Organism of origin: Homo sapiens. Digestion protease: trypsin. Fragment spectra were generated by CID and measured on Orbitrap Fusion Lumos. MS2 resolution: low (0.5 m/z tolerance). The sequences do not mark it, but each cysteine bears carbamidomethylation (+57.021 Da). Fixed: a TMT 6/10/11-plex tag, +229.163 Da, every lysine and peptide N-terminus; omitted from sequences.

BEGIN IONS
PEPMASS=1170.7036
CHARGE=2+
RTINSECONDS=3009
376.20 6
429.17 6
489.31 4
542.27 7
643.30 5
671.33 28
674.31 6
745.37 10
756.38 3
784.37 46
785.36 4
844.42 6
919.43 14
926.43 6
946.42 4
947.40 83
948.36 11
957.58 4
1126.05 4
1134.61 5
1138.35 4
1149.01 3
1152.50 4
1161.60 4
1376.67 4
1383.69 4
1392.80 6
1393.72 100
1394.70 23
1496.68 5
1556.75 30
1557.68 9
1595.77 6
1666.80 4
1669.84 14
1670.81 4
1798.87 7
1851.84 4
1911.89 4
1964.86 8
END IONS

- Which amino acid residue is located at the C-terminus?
  K, lysine.

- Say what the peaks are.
  376.20 y1 | 429.17 b2 | 489.31 y2 | 643.30 a4 | 671.33 b4 | 674.31 y4 | 745.37 y5 | 756.38 a5 | 784.37 b5 | 785.36 b5 M+1 | 844.42 y6 | 919.43 a6 | 947.40 b6 | 948.36 b6 M+1 | 957.58 y7 | 1161.60 precursor-18^2 | 1376.67 y11-17 | 1383.69 b10 | 1393.72 y11 | 1394.70 y11 M+1 | 1496.68 b11 | 1556.75 y12 | 1557.68 y12 M+1 | 1595.77 b12 | 1666.80 b13 | 1669.84 y13 | 1670.81 y13 M+1 | 1798.87 y14 | 1851.84 b15 | 1911.89 y15 | 1964.86 b16

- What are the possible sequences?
  AQLELYPEPLLVANAIK
Est. probability: 99%

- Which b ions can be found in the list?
  b2, b4, b5, b6, b10, b11, b12, b13, b15 and b16.

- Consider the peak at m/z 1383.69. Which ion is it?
  Assignment for m/z 1383.69: b10, i.e. the first 10 residues (AQLELYPEPL), charge 1+.

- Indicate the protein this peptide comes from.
  Hyccin (HYCC1, Q9BYI3), residues 267 to 283.